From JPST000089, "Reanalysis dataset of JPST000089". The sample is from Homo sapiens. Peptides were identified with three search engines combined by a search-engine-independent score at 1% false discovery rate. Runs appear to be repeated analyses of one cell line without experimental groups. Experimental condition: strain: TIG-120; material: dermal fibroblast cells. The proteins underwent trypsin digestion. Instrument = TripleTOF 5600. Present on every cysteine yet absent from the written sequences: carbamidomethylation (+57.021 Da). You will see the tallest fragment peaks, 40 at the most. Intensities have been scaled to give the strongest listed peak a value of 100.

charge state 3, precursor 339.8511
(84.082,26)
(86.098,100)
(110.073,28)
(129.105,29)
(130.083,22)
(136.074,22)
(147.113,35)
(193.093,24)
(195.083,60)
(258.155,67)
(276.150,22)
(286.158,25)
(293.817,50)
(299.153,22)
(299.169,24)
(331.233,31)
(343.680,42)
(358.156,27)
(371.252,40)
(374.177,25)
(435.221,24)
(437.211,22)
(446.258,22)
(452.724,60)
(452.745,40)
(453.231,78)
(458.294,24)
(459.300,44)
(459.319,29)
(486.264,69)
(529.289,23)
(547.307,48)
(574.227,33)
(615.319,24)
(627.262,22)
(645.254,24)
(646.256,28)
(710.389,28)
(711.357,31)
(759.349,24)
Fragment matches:
- 147.113: y1
- 331.233: y3
- 446.258: y4
- 547.307: y5
- 452.724: y8^2+
- 529.289: y5-H2O
- 84.082: immonium K-NH3
- 86.098: immonium L/I
- 110.073: immonium H
- 136.074: immonium Y
Potential peptides:
#1 LGHYTDAIK - almost certain, 99%
Calculated mass: 1016.5291 Da; Precursor error: +2.3 ppm; Explained intensity: 28%; Bonds covered: 5 of 8; Species: Homo sapiens; Measured neutral mass: 1016.531 Da; Stretches of unproven order: G2-Y4, A7-I8